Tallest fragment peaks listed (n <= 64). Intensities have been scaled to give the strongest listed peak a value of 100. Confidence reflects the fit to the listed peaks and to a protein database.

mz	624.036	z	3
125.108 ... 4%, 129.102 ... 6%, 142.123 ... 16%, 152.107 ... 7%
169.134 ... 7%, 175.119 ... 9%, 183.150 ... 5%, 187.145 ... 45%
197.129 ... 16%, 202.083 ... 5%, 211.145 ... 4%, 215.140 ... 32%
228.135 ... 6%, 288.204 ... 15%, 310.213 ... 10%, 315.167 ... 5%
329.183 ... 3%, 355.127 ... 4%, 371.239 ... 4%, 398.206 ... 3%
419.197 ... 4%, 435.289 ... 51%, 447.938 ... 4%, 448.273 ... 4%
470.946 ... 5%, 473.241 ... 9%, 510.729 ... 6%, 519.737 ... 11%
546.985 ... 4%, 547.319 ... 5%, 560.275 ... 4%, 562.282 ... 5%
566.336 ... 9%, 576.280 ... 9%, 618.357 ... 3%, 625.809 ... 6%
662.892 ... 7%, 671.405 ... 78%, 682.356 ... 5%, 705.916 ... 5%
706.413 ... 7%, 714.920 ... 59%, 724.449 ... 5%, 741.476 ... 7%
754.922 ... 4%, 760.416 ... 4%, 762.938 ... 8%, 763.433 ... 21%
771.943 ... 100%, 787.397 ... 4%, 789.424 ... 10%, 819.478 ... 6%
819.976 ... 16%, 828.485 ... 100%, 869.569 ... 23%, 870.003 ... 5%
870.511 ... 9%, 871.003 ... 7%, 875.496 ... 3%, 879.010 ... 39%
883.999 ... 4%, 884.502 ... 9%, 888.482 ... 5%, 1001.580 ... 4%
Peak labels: {"183.150": "int. PI-CO", "187.145": "a2+", "197.129": "b2-H2O+", "202.083": "int. NS", "211.145": "int. PI", "215.140": "b2+", "228.135": "int. LN", "288.204": "y2+", "310.213": "b3-H2O+", "315.167": "int. LNS", "329.183": "int. TLN", "371.239": "y6++", "435.289": "y7++", "473.241": "int. PIFD", "566.336": "y9++", "618.357": "prec-NH3+++", "662.892": "y11-NH3++", "671.405": "y11++", "705.916": "y12-H2O++", "706.413": "y12-NH3++", "714.920": "y12++", "724.449": "y6-NH3+", "741.476": "y6+", "762.938": "y13-H2O++", "763.433": "y13-NH3++", "771.943": "y13++", "819.478": "y14-H2O++", "819.976": "y14-NH3++", "828.485": "y14++", "869.569": "y7+", "870.003": "b15++", "870.511": "b15++ 13C", "879.010": "y15++"}
Rank 1: LTLNSPIFDKPLSRRL, confident
Modified residues: none | Monoisotopic mass: 1869.0836 Da | Explained intensity: 80% | Cleavages seen: 10 of 15 | Protein: Cyclin-dependent kinase 16 (CDK16, Q00536) | Organism: Homo sapiens | Neutral mass: 1869.086 Da | Residues whose order the peaks leave open: P6-I7, F8-D9, P11-R14

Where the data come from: Origin (species): Homo sapiens. Peptides were fragmented with HCD.